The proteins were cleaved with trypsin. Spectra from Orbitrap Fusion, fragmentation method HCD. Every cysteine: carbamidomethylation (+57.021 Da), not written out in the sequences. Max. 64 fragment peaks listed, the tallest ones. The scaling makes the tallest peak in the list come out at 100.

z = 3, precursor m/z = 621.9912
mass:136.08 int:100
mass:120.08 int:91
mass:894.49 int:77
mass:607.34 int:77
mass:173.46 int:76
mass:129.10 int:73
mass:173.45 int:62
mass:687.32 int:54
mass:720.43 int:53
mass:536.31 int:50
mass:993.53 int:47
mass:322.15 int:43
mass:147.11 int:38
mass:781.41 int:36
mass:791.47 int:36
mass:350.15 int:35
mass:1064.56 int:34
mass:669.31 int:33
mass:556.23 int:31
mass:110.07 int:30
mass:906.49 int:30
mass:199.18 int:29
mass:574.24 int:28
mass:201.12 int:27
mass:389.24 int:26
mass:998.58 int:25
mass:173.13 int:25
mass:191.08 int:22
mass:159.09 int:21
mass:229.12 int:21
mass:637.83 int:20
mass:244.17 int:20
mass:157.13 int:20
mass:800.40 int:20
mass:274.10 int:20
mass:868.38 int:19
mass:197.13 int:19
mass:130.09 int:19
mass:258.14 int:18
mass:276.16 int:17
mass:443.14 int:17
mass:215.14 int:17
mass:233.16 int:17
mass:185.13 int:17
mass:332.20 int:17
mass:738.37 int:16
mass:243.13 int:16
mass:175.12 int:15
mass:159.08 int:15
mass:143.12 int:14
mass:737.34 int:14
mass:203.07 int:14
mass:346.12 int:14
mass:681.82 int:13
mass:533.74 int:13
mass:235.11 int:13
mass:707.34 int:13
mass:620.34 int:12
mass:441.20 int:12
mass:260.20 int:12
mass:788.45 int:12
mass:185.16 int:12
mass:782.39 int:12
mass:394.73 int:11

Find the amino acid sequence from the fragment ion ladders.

The uncharged mass of the precursor at m/z 621.9912 (3+) is 1862.952 Da.

From a start of water plus a proton (19.018), the y ions read from the C-terminal end:
y1 147.11: +128.09 = K
y2 276.16: +129.05 = E
y3 389.24: +113.08 = L/I
y4 536.31: +147.07 = F
y5 607.34: +71.03 = A
y6 720.43: +113.09 = L/I
y7 791.47: +71.04 = A
y8 906.49: +115.02 = D
y9 993.53: +87.04 = S
y10 1064.56: +71.03 = A
Difference between MH+ and the last y ion: 799.40 = a stretch of undetermined residues

The b ions, taken from the N-terminus, build up from a proton (1.007):
b2 229.12: +228.11 = a gap (could be D + L/I, or E + V, or M + P, in either order)
b 574.24: +345.12 = a stretch of undetermined residues
b 687.32: +113.08 = L/I
b 800.40: +113.08 = L/I

Partial sequence: [gap 228.11][gap 345.12]LLASDALAFLEK. Read L as L or I.

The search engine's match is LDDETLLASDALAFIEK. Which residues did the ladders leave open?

LD accounts for the 228.11 gap (calc. 228.111).
DET accounts for the 345.12 gap (calc. 345.117).
Total: 1862.951 Da calculated, 1862.952 Da from the precursor.

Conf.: near certain
Interpreted peaks: 120.08 = F immonium, 129.10 = y1-H2O+, 130.09 = y1-NH3+, 147.11 = y1+, 157.13 = internal-LA-CO, 159.08 = internal-AS, 185.13 = internal-LA, 197.13 = internal-TL-H2O, 201.12 = a2+, 203.07 = internal-SD, 215.14 = internal-TL, 229.12 = b2+, 243.13 = internal-IE, 258.14 = y2-H2O+, 274.10 = internal-ASD, 276.16 = y2+, 332.20 = internal-LAF, 346.12 = internal-DET, 389.24 = y3+, 536.31 = y4+, 556.23 = b5-H2O+, 574.24 = b5+, 607.34 = y5+, 669.31 = b6-H2O+, 687.32 = b6+, 720.43 = y6+, 782.39 = b7-H2O+, 791.47 = y7+, 800.40 = b7+, 906.49 = y8+, 993.53 = y9+, 1064.56 = y10+